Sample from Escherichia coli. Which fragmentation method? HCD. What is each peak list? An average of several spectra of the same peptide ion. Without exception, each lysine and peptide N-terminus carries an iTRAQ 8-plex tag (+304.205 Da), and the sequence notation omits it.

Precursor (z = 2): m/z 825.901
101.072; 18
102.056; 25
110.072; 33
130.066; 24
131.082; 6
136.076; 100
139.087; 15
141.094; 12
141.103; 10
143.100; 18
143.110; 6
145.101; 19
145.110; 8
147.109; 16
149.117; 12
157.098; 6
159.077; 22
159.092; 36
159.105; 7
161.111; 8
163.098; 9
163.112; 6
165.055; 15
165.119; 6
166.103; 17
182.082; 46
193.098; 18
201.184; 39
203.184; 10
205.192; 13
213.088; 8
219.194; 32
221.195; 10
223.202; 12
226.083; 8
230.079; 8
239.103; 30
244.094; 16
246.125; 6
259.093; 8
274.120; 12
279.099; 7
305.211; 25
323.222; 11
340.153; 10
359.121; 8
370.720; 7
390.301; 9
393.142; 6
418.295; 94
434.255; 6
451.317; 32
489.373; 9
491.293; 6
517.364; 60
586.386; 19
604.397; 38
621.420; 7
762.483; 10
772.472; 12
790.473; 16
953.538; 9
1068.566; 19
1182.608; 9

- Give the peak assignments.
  {"182.082": "y_1", "239.103": "y_2", "340.153": "y_3", "418.295": "b_1", "517.364": "b_2", "604.397": "b_3", "790.473": "b_4", "953.538": "b_5", "1068.566": "b_6", "1182.608": "b_7", "586.386": "b_3-H2O", "772.472": "b_4-H2O", "390.301": "a_1", "489.373": "a_2", "762.483": "a_4", "131.082": "int(TG-CO)", "159.077": "int(TG)", "226.083": "int(NE-H2O)", "230.079": "int(DN)", "244.094": "int(NE)", "246.125": "int(SW-CO)", "274.120": "int(SW)", "279.099": "int(YD)", "359.121": "int(DNE)", "393.142": "int(YDN)", "102.056": "E immonium", "136.076": "Y immonium", "159.092": "W immonium", "305.211": "tag ion"}

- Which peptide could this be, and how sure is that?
  LVSWYDNETGY
Confidence: secure, 99%